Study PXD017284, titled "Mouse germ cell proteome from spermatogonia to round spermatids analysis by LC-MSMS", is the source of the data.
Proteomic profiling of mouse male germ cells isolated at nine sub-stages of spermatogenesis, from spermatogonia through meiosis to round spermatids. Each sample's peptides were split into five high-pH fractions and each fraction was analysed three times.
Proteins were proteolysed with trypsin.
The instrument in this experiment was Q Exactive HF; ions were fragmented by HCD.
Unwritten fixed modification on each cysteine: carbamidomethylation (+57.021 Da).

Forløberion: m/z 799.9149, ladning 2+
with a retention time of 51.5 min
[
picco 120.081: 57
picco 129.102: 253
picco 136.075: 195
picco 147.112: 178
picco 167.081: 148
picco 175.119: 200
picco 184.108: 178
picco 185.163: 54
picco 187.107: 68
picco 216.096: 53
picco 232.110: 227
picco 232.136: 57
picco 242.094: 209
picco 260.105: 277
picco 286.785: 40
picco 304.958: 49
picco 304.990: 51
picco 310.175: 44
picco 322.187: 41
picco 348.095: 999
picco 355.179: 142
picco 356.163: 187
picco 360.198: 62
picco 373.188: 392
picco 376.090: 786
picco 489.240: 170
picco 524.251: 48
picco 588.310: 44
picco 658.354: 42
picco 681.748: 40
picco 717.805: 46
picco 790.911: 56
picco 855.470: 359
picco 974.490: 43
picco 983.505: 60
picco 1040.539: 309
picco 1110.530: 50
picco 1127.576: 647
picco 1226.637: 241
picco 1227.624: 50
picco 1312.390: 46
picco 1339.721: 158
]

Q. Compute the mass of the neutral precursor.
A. 1597.815 Da, which is the difference m/z − 1.00728 multiplied by 2.

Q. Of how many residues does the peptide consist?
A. 15 residues.

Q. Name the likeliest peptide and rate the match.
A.
1. QMLVSGQGPLVENAR [99%]

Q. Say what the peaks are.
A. y11 (1127.576), b3 (373.188), y8 (855.470), y10 (1040.539), b2 (260.105), y12 (1226.637), a2 (232.110), b2-H2O (242.094), y1 (175.119), b3-NH3 (356.163), y4 (489.240), y13 (1339.721), b3-H2O (355.179), internal VS (187.107), y3 (360.198), precursor-H2O++ (790.911), y5 (588.310)

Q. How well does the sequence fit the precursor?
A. The m/z calculates to 799.9196, so the error is -5.9 ppm.

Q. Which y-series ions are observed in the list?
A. y1, y3, y4, y5, y8, y10, y11, y12 and y13.

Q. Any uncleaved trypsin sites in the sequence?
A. It has none.

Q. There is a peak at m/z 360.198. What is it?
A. m/z 360.198 is labelled y3, which refers to the last 3 residues (NAR), charge 1+.